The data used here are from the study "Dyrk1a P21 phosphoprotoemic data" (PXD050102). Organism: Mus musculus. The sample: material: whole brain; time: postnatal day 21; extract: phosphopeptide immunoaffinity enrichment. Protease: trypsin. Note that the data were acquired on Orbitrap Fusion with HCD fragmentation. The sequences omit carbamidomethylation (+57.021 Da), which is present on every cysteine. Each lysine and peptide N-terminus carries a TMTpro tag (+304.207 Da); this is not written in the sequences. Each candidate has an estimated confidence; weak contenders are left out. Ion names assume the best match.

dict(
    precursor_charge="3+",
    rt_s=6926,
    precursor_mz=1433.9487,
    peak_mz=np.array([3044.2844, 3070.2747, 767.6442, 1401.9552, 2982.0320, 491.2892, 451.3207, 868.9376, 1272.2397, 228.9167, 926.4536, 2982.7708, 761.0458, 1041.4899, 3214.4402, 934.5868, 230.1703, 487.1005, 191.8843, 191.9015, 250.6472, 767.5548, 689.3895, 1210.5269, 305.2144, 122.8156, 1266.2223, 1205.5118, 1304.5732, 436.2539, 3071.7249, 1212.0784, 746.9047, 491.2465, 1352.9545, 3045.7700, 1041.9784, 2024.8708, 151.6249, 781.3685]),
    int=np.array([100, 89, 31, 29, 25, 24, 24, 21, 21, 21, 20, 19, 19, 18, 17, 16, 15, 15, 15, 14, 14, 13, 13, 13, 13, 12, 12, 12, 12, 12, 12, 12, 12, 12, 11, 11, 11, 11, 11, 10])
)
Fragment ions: [(451.32, "y(1)"), (934.59, "y(5)"), (689.39, "y(9)²⁺"), (746.90, "y(10)²⁺"), (436.25, "b(1)"), (781.37, "b(4)"), (1210.53, "b(9)"), (305.21, "intact tag")]
First choice: MESEAGADDS[+79.9663]AEEGDLLDDDDNEDRGDDQLELK, tentative, 60%